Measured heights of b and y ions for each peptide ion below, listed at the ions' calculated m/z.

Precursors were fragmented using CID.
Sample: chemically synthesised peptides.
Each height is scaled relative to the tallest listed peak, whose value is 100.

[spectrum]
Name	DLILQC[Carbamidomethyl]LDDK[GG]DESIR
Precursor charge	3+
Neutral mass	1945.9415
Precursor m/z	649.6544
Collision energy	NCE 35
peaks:
229.1183;18.0 <b2>
342.2024;23.0 <b3>
375.2350;3.0 <y3>
431.2249;6.0 <y6^2>
455.2864;7.0 <b4>
488.7383;10.0 <y7^2>
504.2776;5.0 <y4>
546.2518;14.0 <y8^2>
583.3450;9.0 <b5>
602.7938;5.0 <y9^2>
619.3046;9.0 <y5>
664.8294;3.0 <b10^2>
682.8091;18.0 <y10^2>
722.3428;4.0 <b11^2>
743.3756;2.0 <b6>
746.8384;21.0 <y11^2>
786.8641;2.0 <b12^2>
803.3805;100.0 <y12^2>
830.3802;1.0 <b13^2>
856.4597;4.0 <b7>
859.9225;63.0 <y13^2>
971.4866;2.0 <b8>
1086.5135;1.0 <b9>

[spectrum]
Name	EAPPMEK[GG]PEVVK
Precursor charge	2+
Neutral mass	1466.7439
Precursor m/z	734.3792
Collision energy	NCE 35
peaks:
474.2922;2.0 <y4>
571.3450;5.0 <y5>
611.7922;4.0 <b10^2>
634.3394;100.0 <y10^2>
661.3265;1.0 <b11^2>
669.8579;4.0 <y11^2>
813.4828;3.0 <y6>
942.5255;2.0 <y7>
1123.5088;4.0 <b9>
1170.6188;2.0 <y9>
1321.6456;1.0 <b11>
1338.7086;10.0 <y11>

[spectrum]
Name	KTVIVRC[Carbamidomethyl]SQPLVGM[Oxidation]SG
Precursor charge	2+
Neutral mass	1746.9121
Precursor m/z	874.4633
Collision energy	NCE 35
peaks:
310.1067;3.0 <y3>
329.2183;1.0 <b3>
367.1282;7.0 <y4>
442.3024;2.0 <b4>
466.1966;8.0 <y5>
541.3708;3.0 <b5>
579.2807;3.0 <y6>
585.3266;2.0 <b10^2>
641.8687;12.0 <b11^2>
653.8157;2.0 <y12^2>
676.3334;63.0 <y7>
691.4028;66.0 <b12^2>
697.4719;8.0 <b6>
710.3578;5.0 <y13^2>
719.9136;10.0 <b13^2>
759.8920;2.0 <y14^2>
793.4313;18.0 <b14^2>
810.4158;18.0 <y15^2>
836.9473;23.0 <b15^2>
857.5026;18.0 <b7>
944.5346;9.0 <b8>
1051.4547;2.0 <y10>
1072.5931;100.0 <b9>
1207.5558;9.0 <y11>
1282.7300;18.0 <b11>
1306.6243;6.0 <y12>
1381.7985;28.0 <b12>
1419.7083;2.0 <y13>
1438.8198;2.0 <b13>

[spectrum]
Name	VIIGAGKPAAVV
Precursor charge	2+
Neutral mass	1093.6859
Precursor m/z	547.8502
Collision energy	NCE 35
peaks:
213.1598;12.0 <b2>
217.1547;5.0 <y2>
326.2438;8.0 <b3>
383.2653;8.0 <b4>
439.7766;14.0 <b10^2>
441.7740;25.0 <y10^2>
454.3024;23.0 <b5>
456.2816;9.0 <y5>
489.3108;100.0 <b11^2>
498.3160;16.0 <y11^2>
511.3239;5.0 <b6>
584.3766;3.0 <y6>
639.4188;13.0 <b7>
641.3981;27.0 <y7>
712.4352;7.0 <y8>
769.4567;27.0 <y9>
807.5087;1.0 <b9>
878.5458;30.0 <b10>
882.5407;29.0 <y10>
977.6143;10.0 <b11>
995.6248;2.0 <y11>